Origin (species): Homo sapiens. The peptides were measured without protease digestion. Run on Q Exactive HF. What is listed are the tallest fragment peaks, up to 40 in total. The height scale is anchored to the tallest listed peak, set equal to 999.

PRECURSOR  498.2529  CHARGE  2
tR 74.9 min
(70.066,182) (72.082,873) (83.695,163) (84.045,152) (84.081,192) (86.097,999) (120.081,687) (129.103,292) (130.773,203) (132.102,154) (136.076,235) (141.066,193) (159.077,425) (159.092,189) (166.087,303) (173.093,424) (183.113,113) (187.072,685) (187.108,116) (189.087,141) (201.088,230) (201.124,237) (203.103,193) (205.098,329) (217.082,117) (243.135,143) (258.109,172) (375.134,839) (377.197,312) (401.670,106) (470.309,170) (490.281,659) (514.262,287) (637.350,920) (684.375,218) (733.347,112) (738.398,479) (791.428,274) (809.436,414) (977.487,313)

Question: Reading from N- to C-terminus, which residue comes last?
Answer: M = methionine.

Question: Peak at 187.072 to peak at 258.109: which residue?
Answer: They sit 71.037 apart, and that matches alanine (A) (residue mass 71.037).

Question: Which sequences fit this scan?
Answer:
#1 GEATFIARM	high, 99%

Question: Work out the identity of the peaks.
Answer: 86.097 = immonium L/I; 637.350 = y(5); 120.081 = immonium F; 187.072 = b(2); 490.281 = y(4); 738.398 = y(6); 159.077 = a(2); 173.093 = internal AT; 809.436 = y(7); 377.197 = y(3); 791.428 = y(7)-18; 201.088 = internal EA; 258.109 = b(3); 84.045 = immonium E-18

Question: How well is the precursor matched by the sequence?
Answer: The calculated m/z is 498.2526, so the error is +0.6 ppm.

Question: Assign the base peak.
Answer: The signal at m/z 86.097 is annotated immonium L/I: the immonium ion of leucine or isoleucine.

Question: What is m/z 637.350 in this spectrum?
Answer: At m/z 637.350 the ion is y(5), which denotes the last 5 residues (FIARM), charge 1+.

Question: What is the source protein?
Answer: HEAT repeat-containing protein 5B (HEATR5B, Q9P2D3), residues 884 to 892.